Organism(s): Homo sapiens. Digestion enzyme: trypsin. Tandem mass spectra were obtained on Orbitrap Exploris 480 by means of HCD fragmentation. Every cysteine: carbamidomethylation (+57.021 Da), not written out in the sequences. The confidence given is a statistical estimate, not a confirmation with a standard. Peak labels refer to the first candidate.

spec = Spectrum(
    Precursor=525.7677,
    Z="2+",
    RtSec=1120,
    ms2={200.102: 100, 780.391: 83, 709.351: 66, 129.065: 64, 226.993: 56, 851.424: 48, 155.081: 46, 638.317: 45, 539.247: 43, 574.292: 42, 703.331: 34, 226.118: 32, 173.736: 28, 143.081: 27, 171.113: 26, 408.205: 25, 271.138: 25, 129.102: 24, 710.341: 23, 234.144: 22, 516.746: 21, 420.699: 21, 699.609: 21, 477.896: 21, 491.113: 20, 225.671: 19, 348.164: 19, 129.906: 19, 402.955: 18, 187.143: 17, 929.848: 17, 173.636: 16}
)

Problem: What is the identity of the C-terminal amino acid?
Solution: K (lysine).

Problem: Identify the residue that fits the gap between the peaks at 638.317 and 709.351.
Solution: Taking the difference yields 71.034, in agreement with alanine (A), residue mass 71.037.

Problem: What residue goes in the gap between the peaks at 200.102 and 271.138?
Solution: Here the gap is 71.036, a match for alanine (A) with its residue mass of 71.037.

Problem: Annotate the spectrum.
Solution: 234.14 (y(2)) | 408.21 (y(4)) | 539.25 (y(5)) | 638.32 (y(6)) | 709.35 (y(7)) | 780.39 (y(8)) | 851.42 (y(9)) | 129.07 (b(2)) | 200.10 (b(3)) | 271.14 (b(4)) | 129.10 (y(1)-H2O) | 143.08 (internal AA) | 171.11 (internal AV)

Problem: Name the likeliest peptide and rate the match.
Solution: {"GAAAAAVMSSSK": "99%"}

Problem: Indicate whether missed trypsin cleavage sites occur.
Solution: No.

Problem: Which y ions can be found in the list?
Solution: y2, y4, y5, y6, y7, y8 and y9.

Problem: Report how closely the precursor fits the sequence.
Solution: Referenced to the computed m/z of 525.7660, the error is +3.1 ppm.